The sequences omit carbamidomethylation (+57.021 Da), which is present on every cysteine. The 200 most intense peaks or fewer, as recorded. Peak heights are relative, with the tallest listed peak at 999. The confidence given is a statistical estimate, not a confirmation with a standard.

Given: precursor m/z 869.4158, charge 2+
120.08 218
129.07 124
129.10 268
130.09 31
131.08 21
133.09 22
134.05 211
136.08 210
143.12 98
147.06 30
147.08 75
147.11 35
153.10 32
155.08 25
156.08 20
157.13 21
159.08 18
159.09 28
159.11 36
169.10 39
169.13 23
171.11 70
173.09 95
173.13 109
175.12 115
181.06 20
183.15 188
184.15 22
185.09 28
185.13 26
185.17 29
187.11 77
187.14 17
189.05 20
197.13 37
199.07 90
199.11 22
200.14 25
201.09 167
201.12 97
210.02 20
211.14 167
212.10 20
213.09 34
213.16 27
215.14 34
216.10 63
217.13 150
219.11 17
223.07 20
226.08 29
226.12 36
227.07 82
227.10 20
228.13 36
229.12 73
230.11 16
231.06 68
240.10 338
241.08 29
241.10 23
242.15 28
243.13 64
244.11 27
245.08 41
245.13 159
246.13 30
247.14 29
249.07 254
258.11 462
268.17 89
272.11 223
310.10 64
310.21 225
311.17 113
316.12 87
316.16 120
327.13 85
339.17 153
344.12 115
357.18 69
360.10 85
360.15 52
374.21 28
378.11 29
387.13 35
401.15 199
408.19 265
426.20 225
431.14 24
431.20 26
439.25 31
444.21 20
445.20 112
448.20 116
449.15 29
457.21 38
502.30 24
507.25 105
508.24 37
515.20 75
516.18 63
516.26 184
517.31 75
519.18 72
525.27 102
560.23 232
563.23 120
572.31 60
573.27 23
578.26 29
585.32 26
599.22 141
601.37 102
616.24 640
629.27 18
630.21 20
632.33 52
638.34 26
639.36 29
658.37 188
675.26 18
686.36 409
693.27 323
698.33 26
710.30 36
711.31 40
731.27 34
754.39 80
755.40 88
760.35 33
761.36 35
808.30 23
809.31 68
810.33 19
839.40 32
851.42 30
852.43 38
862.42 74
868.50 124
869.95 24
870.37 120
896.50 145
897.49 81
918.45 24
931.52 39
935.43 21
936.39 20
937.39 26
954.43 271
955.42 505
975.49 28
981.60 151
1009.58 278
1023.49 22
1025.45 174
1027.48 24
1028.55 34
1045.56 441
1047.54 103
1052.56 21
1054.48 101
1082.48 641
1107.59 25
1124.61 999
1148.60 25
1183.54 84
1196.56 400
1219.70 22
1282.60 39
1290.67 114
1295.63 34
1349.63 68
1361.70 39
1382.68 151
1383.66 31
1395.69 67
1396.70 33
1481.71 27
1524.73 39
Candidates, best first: {"EQVSVLGAPFFDADDK": "firm, 99%"}
Modified residues: none
Calculated mass: 1736.8257 Da
Matched intensity: 23%
Backbone bonds with an ion: 10 of 15
From protein: Histidine biosynthesis trifunctional protein (BJF96_g810, A0A2J8CGL9)
Position in protein: 23-38
Fragment annotation: 1082.48: y10 | 258.11: b2 | 240.10: b2-H2O | 693.27: y6-NH3 | 954.43: y8 | 129.10: y1-H2O | 426.20: b4-H2O | 120.08: imm(F) | 1025.45: y9 | 339.17: b3-H2O | 316.16: int. APF | 563.23: y5 | 448.20: y4 | 525.27: b5-H2O | 357.18: b3 | 226.12: int. GAP | 710.30: y6 | 147.11: y1 | 1028.55: b10 | 130.09: y1-NH3 | 241.08: b2-NH3 | 578.26: int. PFFDA | 242.15: int. LGA | 937.39: y8-NH3 | 638.34: b6-H2O | 241.10: b2-H2O 13C | 444.21: b4 | 230.11: a2

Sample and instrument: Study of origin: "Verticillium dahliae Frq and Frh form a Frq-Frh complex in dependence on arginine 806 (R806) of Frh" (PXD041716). Sample species: Verticillium dahliae JR2. The sample: strain: JR2; material: mycelium; medium: simulated xylem medium; time: 2 days; extract: GFP pull-down eluate. Digestion was done with trypsin. Recorded on Q Exactive HF. Peaks come from MaxQuant's processed lists, in which most multiply charged fragments are given as 1+.